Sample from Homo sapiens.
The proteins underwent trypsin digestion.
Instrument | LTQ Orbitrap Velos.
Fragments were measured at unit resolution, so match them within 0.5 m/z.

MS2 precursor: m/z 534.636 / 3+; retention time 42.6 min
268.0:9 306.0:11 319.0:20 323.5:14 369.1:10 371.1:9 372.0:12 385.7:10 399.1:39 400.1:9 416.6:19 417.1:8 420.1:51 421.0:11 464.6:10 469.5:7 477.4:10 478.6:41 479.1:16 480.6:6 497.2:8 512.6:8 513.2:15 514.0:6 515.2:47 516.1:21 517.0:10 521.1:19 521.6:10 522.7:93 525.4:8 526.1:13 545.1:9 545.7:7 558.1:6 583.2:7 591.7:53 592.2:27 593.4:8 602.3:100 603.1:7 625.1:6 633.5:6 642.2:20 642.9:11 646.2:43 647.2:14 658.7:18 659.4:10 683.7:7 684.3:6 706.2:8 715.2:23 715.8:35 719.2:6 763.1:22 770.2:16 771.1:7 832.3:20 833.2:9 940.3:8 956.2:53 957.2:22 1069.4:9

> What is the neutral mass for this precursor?
Neutral mass = 3 × (m/z − 1.00728) = 1600.886 Da.

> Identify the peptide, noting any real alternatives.
ATLINEQWLLTTAK
Conf.: confident, 99%
Runners-up: -

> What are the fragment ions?
b3-H2O = 268.0 | y3 = 319.0 | y6^2 = 323.5 | a4 = 371.1 | b7^2 = 385.7 | b4 = 399.1 | b4 13C = 400.1 | y7^2 = 416.6 | y4 = 420.1 | y4 13C = 421.0 | b8-H2O^2 = 469.5 | b8^2 = 478.6 | y8^2 = 480.6 | b5 = 513.2 | y5-H2O = 515.2 | b9-H2O^2 = 526.1 | y9^2 = 545.1 | b10^2 = 591.7 | y10^2 = 602.3 | b6-NH3 = 625.1 | b6 = 642.2 | y6 = 646.2 | y6 13C = 647.2 | y11^2 = 658.7 | b12-H2O^2 = 683.7 | y12^2 = 715.8 | b13-H2O^2 = 719.2 | b7 = 770.2 | b7 13C = 771.1 | y7 = 832.3 | y7 13C = 833.2 | b8 = 956.2 | b8 13C = 957.2 | b9 = 1069.4